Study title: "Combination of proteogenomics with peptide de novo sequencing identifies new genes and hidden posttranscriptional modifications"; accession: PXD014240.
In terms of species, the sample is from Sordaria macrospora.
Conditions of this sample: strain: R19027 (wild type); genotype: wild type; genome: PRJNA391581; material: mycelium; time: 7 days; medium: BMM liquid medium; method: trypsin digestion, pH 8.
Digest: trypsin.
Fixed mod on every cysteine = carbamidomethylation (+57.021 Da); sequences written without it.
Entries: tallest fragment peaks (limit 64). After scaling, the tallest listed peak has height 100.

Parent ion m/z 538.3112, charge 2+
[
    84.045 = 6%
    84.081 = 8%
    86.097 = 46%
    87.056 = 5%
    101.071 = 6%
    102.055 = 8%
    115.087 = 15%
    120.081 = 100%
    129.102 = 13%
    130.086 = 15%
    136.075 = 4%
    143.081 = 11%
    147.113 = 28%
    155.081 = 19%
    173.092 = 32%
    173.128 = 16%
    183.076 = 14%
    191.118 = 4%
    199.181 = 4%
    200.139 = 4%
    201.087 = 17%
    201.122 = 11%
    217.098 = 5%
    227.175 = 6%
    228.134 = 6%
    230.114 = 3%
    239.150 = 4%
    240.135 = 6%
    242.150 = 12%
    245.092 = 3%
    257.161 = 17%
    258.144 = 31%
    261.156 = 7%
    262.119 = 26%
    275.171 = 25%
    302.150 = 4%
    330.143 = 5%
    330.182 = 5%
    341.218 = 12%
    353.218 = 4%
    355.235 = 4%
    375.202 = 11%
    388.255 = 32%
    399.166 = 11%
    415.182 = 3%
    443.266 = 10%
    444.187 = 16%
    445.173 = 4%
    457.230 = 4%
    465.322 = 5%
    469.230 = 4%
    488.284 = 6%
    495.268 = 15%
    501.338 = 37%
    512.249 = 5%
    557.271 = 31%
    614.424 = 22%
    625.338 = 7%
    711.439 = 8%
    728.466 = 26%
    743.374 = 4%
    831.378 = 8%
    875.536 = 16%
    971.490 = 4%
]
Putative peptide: EAFNLLIQK
Estimated confidence: very high, 99%
Modified residues: none | Precursor mass error: +0.5 ppm | Cleavages seen: 7 of 8 | Source protein: Uncharacterized protein (SMACR_00867, A0A8S9A678) | Residues: 442-450 | Measured neutral mass: 1074.608 Da | Stretches of unproven order: E1-A2
Matched peaks:
- y1, 147.113
- y2, 275.171
- y3, 388.255
- y4, 501.338
- y5, 614.424
- y6, 728.466
- y7, 875.536
- b2, 201.087
- y1-H2O, 129.102
- y1-NH3, 130.086
- y2-H2O, 257.161
- y2-NH3, 258.144
- y6-NH3, 711.439
- b2-H2O, 183.076
- b3-H2O, 330.143
- b4-H2O, 444.187
- b4-NH3, 445.173
- b5-H2O, 557.271
- a1, 102.055
- a2, 173.092
- int. LL-CO, 199.181
- int. NL-CO, 200.139
- int. LL, 227.175
- int. NL, 228.134
- int. IQ, 242.150
- int. FN, 262.119
- int. NLL, 341.218
- int. LIQ, 355.235
- int. FNL, 375.202
- int. FNLL, 488.284
- imm(E-H2O), 84.045
- imm(K-NH3), 84.081
- imm(L/I), 86.097
- imm(N), 87.056
- imm(Q), 101.071
- imm(F), 120.081